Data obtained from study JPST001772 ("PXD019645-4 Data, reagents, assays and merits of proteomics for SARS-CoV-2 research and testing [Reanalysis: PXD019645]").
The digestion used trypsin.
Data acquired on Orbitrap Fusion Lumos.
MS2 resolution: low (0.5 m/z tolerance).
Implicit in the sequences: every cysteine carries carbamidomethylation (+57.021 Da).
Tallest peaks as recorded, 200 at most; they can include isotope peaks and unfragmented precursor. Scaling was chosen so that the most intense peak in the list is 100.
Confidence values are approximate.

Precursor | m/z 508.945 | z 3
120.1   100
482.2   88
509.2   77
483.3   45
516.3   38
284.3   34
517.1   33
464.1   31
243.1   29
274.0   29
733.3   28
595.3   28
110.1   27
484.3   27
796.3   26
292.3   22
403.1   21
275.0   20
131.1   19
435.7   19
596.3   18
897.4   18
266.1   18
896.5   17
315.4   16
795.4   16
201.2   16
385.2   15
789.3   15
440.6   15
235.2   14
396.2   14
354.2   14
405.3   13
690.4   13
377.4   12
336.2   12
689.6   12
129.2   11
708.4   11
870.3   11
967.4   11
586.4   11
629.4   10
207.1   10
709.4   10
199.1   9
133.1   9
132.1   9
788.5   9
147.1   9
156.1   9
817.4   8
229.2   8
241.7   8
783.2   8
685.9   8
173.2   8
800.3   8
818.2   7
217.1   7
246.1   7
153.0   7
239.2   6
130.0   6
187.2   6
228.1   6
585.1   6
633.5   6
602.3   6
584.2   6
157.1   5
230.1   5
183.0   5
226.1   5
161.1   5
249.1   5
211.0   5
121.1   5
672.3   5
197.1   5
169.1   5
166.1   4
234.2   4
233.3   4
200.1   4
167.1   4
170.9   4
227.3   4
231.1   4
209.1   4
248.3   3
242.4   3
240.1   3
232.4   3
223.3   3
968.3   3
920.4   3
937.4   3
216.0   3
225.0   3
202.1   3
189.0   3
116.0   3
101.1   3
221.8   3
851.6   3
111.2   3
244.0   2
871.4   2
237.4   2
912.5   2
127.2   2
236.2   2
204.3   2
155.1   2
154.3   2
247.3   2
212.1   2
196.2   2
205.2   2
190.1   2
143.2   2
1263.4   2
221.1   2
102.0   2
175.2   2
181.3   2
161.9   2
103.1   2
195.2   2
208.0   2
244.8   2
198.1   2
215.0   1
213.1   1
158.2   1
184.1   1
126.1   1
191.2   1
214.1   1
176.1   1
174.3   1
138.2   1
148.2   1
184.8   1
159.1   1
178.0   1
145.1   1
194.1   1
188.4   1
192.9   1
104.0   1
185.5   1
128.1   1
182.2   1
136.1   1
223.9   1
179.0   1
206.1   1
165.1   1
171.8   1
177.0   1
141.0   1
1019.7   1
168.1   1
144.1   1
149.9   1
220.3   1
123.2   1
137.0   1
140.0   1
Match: LCNQITSLLPTHK [high]
Mods: only the fixed ones | Formula: C66H113N19O20S | Theoretical neutral mass: 1523.8130 Da | Backbone bonds with an ion: 10 of 12 | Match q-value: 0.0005
What each peak is: 110.1 imm(H), 147.1 y1, 241.7 y4^2, 246.1 a2, 266.1 y2-H2O or y7^3, 274.0 b2, 284.3 y2, 385.2 y3, 482.2 y4, 516.3 b4, 595.3 y5, 629.4 b5, 690.4 b12^2 or y6-H2O, 708.4 y6, 795.4 y7, 817.4 b7, 896.5 y8